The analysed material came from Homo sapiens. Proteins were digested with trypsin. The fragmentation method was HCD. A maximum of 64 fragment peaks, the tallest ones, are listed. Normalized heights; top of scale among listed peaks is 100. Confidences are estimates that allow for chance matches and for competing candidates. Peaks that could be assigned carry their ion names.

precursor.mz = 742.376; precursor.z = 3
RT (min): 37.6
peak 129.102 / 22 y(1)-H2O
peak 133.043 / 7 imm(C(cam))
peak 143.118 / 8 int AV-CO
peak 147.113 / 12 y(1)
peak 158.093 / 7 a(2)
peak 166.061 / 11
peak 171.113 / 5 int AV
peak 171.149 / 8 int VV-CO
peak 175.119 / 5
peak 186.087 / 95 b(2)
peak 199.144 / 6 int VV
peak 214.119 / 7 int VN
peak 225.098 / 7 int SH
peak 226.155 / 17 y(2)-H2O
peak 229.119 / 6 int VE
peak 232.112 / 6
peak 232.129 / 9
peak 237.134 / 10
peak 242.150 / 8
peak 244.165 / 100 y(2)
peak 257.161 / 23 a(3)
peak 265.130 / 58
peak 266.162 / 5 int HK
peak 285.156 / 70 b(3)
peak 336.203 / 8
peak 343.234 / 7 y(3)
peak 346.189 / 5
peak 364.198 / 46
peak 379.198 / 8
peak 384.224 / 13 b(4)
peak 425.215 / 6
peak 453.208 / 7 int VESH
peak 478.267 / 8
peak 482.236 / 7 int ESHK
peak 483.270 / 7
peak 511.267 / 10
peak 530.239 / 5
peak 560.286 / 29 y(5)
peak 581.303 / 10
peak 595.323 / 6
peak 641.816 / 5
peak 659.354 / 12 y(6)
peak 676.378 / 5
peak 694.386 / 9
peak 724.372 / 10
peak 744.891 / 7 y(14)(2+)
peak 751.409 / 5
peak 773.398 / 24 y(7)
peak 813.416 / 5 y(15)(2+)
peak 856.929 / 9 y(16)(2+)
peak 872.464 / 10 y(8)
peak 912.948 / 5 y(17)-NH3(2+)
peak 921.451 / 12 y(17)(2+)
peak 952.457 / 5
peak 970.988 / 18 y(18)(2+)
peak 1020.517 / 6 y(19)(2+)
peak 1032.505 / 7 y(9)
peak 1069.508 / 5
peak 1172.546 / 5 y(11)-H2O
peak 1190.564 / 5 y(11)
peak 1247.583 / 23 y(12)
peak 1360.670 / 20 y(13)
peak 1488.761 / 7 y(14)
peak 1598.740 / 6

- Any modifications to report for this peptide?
  Yes, it bears carbamylation on the N-terminus, carbamidomethylation on C13 and carbamidomethylation on C18.

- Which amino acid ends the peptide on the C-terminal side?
  The residue is lysine (K).

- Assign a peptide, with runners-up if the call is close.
  [Carbamyl]-AAVVESHKLGGTC[Carbamidomethyl]VNVGC[Carbamidomethyl]VPK [99%]